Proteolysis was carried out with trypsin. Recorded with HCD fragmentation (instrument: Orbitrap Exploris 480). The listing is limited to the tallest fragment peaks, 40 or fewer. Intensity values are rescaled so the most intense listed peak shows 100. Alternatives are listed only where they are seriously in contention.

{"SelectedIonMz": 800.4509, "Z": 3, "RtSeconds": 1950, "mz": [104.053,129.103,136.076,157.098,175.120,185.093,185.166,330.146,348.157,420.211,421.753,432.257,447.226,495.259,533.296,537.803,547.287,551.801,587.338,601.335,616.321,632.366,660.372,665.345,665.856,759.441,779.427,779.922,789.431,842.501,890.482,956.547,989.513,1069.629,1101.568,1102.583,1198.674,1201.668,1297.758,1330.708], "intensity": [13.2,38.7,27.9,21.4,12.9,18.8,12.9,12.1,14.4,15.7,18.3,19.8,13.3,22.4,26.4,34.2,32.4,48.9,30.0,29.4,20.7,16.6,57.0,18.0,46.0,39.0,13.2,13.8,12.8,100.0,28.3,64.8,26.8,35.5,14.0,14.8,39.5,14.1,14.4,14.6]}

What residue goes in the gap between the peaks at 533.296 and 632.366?
The gap is 99.070, which matches valine (V), residue mass 99.068.

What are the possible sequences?
  IFREKDAELVEINPLVLSGEK (99%)

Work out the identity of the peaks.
{"y4": 420.211, "y5": 533.296, "y6": 632.366, "y8": 842.501, "y8^2+": 421.753, "y9": 956.547, "y10": 1069.629, "y11": 1198.674, "b6": 789.431, "b8": 989.513, "b8^2+": 495.259, "b9^2+": 551.801, "b10": 1201.668, "b10^2+": 601.335, "b11": 1330.708, "b11^2+": 665.856, "b13^2+": 779.427, "y1-H2O": 129.103, "b13^2+ M+1": 779.922}